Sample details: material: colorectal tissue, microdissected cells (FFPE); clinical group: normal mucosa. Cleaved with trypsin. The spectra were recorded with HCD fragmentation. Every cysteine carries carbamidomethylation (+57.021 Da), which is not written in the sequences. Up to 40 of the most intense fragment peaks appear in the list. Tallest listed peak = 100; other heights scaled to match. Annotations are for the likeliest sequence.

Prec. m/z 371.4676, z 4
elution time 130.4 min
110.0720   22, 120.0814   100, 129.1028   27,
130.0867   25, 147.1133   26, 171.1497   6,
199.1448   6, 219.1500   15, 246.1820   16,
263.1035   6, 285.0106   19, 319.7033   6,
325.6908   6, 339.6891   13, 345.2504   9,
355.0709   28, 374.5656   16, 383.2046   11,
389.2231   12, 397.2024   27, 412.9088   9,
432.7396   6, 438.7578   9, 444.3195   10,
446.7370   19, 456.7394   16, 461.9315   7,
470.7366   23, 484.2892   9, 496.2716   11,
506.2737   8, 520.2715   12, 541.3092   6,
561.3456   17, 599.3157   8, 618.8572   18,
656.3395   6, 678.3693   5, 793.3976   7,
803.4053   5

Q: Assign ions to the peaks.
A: 147.1133 y1 +K, 246.1820 y2 +V, 345.2504 y3 +V, 444.3195 y4 +V, 319.7033 y6 2+ +GH, 561.3456 y10 2+, 374.5656 y10 3+, 618.8572 y11 2+ +D, 412.9088 y11 3+, 461.9315 y12 3+ +F, 520.2715 b9 2+, 129.1028 y1-H2O, 130.0867 y1-NH3, 219.1500 a2, 171.1497 int(VV-CO), 199.1448 int(VV), 263.1035 int(FD), 484.2892 int(DVRL), 110.0720 immonium H, 120.0814 immonium F

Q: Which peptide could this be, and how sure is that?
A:
  VFDVRLN[Deamidated]GHVVVK, 99%

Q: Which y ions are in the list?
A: y1, y2, y3, y4, y6, y10, y11 and y12.